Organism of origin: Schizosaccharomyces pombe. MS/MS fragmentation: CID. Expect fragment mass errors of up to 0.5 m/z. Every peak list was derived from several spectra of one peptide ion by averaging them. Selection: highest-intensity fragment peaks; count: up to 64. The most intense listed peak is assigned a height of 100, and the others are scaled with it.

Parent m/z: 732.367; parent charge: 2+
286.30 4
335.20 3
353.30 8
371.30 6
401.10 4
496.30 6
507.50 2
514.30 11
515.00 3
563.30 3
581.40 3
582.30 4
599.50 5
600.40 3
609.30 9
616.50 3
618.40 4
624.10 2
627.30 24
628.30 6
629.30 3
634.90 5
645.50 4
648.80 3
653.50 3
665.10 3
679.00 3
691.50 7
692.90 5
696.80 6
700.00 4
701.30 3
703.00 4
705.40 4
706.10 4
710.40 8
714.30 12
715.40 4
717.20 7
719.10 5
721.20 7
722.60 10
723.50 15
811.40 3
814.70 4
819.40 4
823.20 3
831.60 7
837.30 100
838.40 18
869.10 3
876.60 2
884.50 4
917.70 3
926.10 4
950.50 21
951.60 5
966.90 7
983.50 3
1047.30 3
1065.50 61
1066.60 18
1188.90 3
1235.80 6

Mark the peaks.
  837.30 y7
  950.50 y8 +L
  1065.50 y9 +D
  618.40 y11²⁺ +GI
  514.30 b5
  627.30 b6 +L
  811.40 b8 +PS
  819.40 y7-H2O
  496.30 b5-H2O
  609.30 b6-H2O
  371.30 a4
  723.50 prec-H2O²⁺
  628.30 b6 M+1
  838.40 y7 M+1
  951.60 y8 M+1
  1066.60 y9 M+1

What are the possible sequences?
LDGIDLPSFTEEK, 99%

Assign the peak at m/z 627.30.
You are looking at b6 at m/z 627.30, which corresponds to the first 6 residues (LDGIDL), charge 1+.

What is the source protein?
Sister chromatid cohesion protein mis4 (mis4, Q09725), residues 1438 to 1450.